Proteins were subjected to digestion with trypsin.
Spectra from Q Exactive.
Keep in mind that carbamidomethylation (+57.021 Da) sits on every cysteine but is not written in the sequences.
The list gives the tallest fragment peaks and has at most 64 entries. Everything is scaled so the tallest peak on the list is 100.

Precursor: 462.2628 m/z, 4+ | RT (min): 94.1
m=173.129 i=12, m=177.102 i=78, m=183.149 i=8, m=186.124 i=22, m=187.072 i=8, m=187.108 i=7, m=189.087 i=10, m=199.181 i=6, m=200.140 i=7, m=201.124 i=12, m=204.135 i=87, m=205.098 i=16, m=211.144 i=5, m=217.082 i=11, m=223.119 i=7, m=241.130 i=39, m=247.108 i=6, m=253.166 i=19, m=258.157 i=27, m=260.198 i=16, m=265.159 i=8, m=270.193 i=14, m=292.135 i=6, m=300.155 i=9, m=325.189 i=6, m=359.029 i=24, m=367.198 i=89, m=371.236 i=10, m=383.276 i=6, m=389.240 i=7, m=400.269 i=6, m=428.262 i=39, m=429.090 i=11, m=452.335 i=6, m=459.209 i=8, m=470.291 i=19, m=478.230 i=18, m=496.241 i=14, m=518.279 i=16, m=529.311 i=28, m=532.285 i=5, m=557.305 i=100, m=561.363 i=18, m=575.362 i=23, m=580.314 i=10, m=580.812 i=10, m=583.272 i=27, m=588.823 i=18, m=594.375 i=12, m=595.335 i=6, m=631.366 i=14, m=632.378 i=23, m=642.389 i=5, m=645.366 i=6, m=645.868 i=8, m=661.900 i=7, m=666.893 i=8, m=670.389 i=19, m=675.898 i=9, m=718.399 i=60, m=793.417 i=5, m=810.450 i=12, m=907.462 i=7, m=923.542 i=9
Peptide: TRLGELLRPLNSEYGK (confidence 90%)
Elemental formula: C81H136N24O25
Calculated monoisotopic mass: 1845.0108 Da
Precursor mass error: +6.1 ppm
Share of listed intensity explained: 64%
Bonds covered: 12 of 15
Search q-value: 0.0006
Residues the ladder does not order: T1-R2, P9-L10, G15-K16
Peak assignments: 183.149 is internal PL-28, 186.124 is b(3)^2+, 187.072 is internal GE, 187.108 is y(2)-17, 189.087 is internal SE-28, 204.135 is y(2), 211.144 is internal PL, 217.082 is internal SE, 241.130 is b(2)-17, 258.157 is b(2), 270.193 is internal RL, 300.155 is internal LGE, 325.189 is internal PLN, 367.198 is y(3), 383.276 is internal LLR, 400.269 is a(4), 428.262 is b(4), 470.291 is b(8)^2+, 478.230 is y(4)-18, 496.241 is y(4), 529.311 is a(5), 532.285 is y(9)^2+, 557.305 is b(5), 575.362 is b(10)^2+, 580.314 is y(10)-17^2+, 580.812 is y(10)-17^2+ M+1, 583.272 is y(5), 588.823 is y(10)^2+, 632.378 is b(11)^2+, 645.366 is y(11)^2+, 645.868 is y(11)^2+ M+1, 666.893 is b(12)-18^2+, 670.389 is b(6), 675.898 is b(12)^2+, 907.462 is y(8)